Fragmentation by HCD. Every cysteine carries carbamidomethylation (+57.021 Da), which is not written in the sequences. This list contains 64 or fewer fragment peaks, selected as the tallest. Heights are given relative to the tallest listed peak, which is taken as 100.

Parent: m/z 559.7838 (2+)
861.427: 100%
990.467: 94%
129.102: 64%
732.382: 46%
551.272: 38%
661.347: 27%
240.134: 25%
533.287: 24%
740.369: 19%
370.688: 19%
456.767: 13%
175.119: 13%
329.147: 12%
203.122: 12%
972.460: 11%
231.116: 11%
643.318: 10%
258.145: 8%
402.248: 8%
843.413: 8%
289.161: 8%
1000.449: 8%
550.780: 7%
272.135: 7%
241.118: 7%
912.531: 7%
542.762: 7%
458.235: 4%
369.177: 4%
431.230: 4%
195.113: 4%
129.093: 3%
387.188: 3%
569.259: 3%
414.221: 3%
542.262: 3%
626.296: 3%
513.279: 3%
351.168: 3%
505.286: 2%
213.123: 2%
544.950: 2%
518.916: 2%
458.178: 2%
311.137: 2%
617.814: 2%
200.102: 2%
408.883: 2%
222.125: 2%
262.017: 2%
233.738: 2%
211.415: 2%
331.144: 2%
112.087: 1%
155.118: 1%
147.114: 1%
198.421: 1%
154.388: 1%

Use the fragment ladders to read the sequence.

Given a precursor m/z of 559.7838 and a charge of 2+, the neutral mass equals 1117.553 Da.

y series, read from the C-terminus, beginning at water plus a proton (19.018):
y1 175.119: +156.101 = R
y2 289.161: +114.042 = N
y3 402.248: +113.087 = L/I
y4 533.287: +131.039 = M
y5 661.347: +128.060 = Q
y6 732.382: +71.035 = A
y7 861.427: +129.045 = E
y8 990.467: +129.040 = E
Spacing between the final y ion and MH+: 128.09 = K

In the b series, reading runs from the N-terminus and begins at a proton (1.007):
b2 258.145: +257.138 = a gap, perhaps E + K, or R + T
b3 387.188: +129.043 = E

Match = KEEAQMINR, mass (calc.) = 1117.555 Da. These steps cannot tell L from I.

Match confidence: 99%
Ions assigned: [(112.087, "imm(R-17)"), (175.119, "y1"), (200.102, "int(AQ)"), (240.134, "b2-18"), (241.118, "b2-17"), (258.145, "b2"), (272.135, "y2-17"), (289.161, "y2"), (311.137, "int(EAQ-18)"), (329.147, "int(EAQ)"), (331.144, "int(AQM)"), (369.177, "b3-18"), (387.188, "b3"), (402.248, "y3"), (533.287, "y4"), (550.780, "precursor-18^2"), (551.272, "precursor-17^2"), (569.259, "b5-17"), (661.347, "y5"), (732.382, "y6"), (843.413, "y7-18"), (861.427, "y7"), (972.460, "y8-18"), (990.467, "y8")]